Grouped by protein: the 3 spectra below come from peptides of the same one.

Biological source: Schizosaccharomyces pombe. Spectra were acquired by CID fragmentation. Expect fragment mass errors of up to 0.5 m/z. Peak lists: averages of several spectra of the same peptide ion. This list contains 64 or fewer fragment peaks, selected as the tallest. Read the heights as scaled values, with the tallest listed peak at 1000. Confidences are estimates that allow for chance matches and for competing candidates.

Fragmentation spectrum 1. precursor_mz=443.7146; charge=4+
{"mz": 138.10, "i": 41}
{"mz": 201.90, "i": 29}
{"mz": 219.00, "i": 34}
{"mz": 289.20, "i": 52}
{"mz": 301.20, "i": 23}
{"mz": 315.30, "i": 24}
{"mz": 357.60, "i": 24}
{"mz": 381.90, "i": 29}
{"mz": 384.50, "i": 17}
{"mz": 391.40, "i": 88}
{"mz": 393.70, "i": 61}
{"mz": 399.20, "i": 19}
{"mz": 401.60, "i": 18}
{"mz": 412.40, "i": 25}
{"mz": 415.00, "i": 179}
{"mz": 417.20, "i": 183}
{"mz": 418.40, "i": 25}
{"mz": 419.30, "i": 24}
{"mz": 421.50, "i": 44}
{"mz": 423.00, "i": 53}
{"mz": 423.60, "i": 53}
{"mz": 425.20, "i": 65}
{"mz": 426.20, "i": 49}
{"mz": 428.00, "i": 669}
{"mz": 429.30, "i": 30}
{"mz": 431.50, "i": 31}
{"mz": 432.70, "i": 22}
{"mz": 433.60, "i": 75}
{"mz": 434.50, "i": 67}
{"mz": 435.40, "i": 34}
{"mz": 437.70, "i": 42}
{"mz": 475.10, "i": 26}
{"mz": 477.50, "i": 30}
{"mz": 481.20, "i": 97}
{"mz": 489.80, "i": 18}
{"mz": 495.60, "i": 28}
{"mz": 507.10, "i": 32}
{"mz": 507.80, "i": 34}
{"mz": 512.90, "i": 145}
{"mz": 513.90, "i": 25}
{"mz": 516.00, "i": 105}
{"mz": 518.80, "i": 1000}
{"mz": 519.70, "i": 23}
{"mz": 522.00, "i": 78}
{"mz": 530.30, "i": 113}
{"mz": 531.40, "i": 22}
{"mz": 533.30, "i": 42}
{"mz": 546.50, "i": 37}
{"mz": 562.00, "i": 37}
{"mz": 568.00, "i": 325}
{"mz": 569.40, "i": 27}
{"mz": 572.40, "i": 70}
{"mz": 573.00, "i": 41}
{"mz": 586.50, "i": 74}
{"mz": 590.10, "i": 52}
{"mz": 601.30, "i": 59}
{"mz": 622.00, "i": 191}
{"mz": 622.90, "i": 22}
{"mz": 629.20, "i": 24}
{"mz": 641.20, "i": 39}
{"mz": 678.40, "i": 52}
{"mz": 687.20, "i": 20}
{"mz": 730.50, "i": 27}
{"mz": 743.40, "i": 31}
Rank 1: AM(ox)LC(cam)HIYHEALQNR (0.99)
Assigned peaks: 289.20 y2 +NR; 417.20 y3 +Q; 530.30 y4 +L; 601.30 y5 +A; 730.50 y6 +E; 516.00 y8 2+ +YH; 428.00 y10 3+ +HI; 481.20 y11 3+ +C(cam); 518.80 y12 3+ +L; 568.00 y13 3+ +M(ox); 219.00 b2 +AM(ox); 629.20 b5 +LC(cam)H; 391.40 b9 3+; 622.00 b10 2+ +A; 415.00 b10 3+; 512.90 b8-H2O 2+ or y12-H2O 3+; 418.40 y3 iso1; 531.40 y4 iso1

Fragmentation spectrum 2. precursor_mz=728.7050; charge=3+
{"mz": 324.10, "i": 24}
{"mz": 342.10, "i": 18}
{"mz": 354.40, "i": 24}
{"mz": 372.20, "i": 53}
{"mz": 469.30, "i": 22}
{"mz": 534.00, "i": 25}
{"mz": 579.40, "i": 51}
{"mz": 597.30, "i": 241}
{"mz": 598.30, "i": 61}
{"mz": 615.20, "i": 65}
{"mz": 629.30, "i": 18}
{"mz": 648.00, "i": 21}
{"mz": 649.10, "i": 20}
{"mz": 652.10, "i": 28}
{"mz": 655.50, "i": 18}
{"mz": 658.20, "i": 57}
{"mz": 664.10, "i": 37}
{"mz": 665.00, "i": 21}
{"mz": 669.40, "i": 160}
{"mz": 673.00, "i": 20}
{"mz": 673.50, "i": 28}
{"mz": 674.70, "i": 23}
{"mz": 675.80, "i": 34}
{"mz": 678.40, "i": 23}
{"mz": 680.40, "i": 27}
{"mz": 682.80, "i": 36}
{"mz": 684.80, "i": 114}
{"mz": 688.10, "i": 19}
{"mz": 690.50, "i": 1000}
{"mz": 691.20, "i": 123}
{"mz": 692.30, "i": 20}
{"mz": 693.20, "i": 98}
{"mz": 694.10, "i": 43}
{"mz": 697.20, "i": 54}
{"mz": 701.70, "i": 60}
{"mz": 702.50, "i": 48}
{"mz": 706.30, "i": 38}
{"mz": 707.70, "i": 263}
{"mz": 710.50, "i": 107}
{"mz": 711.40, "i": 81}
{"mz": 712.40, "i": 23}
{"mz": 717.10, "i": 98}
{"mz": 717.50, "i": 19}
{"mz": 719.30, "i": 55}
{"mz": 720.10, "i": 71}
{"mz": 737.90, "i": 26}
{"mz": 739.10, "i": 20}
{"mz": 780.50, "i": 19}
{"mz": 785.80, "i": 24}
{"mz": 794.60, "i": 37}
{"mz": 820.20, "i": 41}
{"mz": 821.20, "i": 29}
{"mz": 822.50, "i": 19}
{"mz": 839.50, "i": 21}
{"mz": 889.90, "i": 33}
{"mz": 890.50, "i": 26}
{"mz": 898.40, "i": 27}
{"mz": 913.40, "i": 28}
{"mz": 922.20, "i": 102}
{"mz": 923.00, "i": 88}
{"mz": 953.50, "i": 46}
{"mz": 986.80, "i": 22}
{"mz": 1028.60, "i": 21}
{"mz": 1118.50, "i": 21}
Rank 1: DPEGFM(ox)KPAELNEIPKPAGK (0.99)
Assigned peaks: 372.20 y4; 597.30 y6 +PK; 710.50 y7 +I; 839.50 y8 +E; 953.50 y9 +N; 922.20 y17 2+; 690.50 y19 3+ +PE; 342.10 b3 +DPE; 693.20 b6 +GFM(ox); 1118.50 b10; 324.10 b3-H2O; 694.10 b6 iso1

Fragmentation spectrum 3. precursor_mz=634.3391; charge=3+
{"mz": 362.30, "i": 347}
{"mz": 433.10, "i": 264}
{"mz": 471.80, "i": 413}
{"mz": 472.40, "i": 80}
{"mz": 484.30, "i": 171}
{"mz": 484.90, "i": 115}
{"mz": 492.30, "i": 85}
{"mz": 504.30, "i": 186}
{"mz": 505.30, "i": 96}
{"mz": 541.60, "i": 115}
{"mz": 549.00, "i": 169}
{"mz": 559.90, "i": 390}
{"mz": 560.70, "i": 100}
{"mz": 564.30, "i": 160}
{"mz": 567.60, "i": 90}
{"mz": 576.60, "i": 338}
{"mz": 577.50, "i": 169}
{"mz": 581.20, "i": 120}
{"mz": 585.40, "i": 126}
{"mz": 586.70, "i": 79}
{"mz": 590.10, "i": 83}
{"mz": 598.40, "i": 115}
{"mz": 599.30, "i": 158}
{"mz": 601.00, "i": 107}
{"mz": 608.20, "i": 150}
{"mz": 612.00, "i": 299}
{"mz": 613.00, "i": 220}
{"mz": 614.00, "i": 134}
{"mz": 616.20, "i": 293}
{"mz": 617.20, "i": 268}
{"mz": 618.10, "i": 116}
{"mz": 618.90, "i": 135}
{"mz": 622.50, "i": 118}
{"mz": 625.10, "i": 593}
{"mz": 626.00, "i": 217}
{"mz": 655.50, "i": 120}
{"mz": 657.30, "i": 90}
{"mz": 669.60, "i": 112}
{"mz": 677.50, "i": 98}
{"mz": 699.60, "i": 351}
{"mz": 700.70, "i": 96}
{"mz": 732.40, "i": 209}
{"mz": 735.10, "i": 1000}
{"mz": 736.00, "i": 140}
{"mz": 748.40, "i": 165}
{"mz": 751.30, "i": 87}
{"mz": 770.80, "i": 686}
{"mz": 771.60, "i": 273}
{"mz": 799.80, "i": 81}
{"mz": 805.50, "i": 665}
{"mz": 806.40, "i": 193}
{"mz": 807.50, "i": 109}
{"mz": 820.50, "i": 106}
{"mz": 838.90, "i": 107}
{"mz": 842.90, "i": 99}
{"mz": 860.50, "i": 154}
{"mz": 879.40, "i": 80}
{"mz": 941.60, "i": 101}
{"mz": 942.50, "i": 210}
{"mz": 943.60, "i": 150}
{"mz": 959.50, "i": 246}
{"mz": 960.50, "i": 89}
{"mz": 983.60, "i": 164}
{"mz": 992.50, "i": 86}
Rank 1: E(pyro)IHAALDQVHGAIIFER (0.99)
Assigned peaks: 564.30 y4; 677.50 y5 +I; 748.40 y6 +A; 805.50 y7 +G; 942.50 y8 +H; 471.80 y8 2+; 585.40 y10 2+ +QV; 699.60 y12 2+ +LD; 735.10 y13 2+ +A; 770.80 y14 2+ +A; 838.90 y15 2+ +H; 559.90 y15 3+; 362.30 b3 +E(pyro)IH; 504.30 b5 +AA; 732.40 b7 +LD; 860.50 b8 +Q; 959.50 b9 +V; 549.00 b10 2+ +H; 669.60 b13 2+ +GAI; 599.30 b6-H2O; 806.40 y7 iso1; 943.60 y8 iso1; 960.50 b9 iso1

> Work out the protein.
Eukaryotic translation initiation factor 3 subunit C (nip1, O14164).

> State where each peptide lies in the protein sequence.
DPEGFMKPAELNEIPKPAGK (280-299), AMLCHIYHEALQNR (576-589), EIHAALDQVHGAIIFER (837-853).

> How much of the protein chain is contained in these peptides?
51 of 918 residues; coverage 6%.